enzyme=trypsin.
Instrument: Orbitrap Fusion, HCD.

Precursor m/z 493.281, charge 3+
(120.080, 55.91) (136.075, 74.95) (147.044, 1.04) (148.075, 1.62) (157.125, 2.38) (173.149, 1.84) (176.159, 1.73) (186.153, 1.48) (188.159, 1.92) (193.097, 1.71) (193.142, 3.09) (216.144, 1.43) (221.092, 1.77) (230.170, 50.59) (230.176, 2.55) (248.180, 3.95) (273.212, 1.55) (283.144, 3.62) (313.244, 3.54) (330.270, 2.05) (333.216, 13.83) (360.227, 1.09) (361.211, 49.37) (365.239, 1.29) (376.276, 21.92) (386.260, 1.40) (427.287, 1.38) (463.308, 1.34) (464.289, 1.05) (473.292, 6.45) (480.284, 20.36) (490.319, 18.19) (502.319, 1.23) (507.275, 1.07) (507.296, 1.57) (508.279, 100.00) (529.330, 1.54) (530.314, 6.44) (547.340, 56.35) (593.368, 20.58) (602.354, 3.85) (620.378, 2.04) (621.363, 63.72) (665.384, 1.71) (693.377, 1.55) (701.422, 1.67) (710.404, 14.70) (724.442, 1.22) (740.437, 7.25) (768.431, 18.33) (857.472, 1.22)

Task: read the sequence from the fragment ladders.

Precursor neutral mass is 1476.821 Da (m/z 493.281, charge state 3+).

y series, C-terminal end first, starting from the mass of water plus a proton (19.018):
y1 376.276: +357.258 = K(+229.16)
y2 490.319: +114.043 = N
y3 547.340: +57.021 = G
y4 710.404: +163.064 = Y
y5 857.472: +147.068 = F
Subtracting the last y ion from MH+: 620.36 = a gap, left open

b ions: N-terminus first, starting mass one proton (1.007):
b1 361.211: +360.204 = M with the terminal +229.16
b2 508.279: +147.068 = F
b3 621.363: +113.084 = L/I
b4 768.431: +147.068 = F

With a calculated mass of 1476.820 Da, [TMT6plex]-MFIFYGNK[TMT6plex] is the matched peptide. The steps do not tell L from I, so the letters chosen there are not shown by the ladders.

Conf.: 0.99
Fragment ions: 120.080 imm F, 136.075 imm Y, 193.097 int. YG-28, 221.092 int. YG, 230.170 intact tag, 333.216 a1, 361.211 b1, 376.276 y1, 473.292 y2-17, 480.284 a2, 490.319 y2, 508.279 b2, 529.330 y3-18, 530.314 y3-17, 547.340 y3, 593.368 a3, 621.363 b3, 693.377 y4-17, 710.404 y4, 740.437 a4, 768.431 b4, 857.472 y5